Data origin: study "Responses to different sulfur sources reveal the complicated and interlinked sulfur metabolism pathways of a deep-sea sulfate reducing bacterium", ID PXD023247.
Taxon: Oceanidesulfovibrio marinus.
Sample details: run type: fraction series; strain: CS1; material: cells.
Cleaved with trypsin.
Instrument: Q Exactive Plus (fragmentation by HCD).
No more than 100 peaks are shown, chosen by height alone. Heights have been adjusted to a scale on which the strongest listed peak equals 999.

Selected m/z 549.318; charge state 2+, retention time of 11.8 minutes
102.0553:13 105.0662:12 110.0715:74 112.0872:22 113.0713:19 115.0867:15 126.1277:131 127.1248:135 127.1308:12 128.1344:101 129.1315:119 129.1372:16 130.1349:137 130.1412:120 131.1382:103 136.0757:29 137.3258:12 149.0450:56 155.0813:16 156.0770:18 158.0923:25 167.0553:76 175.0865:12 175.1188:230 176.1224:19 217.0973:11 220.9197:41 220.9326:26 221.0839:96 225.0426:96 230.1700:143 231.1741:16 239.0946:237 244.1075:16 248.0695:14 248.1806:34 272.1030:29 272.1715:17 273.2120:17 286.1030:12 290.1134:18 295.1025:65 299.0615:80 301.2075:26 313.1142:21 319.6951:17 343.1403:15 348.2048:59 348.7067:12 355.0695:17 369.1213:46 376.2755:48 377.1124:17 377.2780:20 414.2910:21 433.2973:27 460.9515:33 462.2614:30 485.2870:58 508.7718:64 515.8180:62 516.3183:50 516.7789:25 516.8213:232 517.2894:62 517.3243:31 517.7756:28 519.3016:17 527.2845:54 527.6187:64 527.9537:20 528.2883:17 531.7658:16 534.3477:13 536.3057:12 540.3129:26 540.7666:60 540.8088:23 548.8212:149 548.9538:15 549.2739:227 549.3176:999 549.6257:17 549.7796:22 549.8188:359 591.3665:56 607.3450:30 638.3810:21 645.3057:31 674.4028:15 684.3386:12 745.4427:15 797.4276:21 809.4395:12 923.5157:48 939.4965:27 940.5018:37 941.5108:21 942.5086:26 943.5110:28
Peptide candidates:
* [TMT6plex]-ALSHGIDR - 0.80
Precursor neutral mass: 1096.621 Da
Peak labels: 110.0715: imm. H, 112.0872: imm. R-NH3, 126.1277: tag reporter, 127.1248: tag reporter, 127.1308: tag reporter, 128.1344: tag reporter, 129.1315: tag reporter, 129.1372: tag reporter, 130.1349: tag reporter, 130.1412: tag reporter, 131.1382: tag reporter, 158.0923: y1-NH3, 175.1188: y1, 176.1224: y1 iso1, 230.1700: cleaved tag, 231.1741: cleaved tag iso1, 273.2120: a1, 301.2075: b1, 319.6951: b4(2+), 348.2048: b5(2+), 348.7067: b5(2+) iso1, 414.2910: b2, 462.2614: b7(2+), 540.3129: p-H2O(2+), 549.3176: p(2+), 549.8188: p(2+) iso1, 638.3810: b4, 684.3386: y6, 797.4276: y7, 923.5157: b7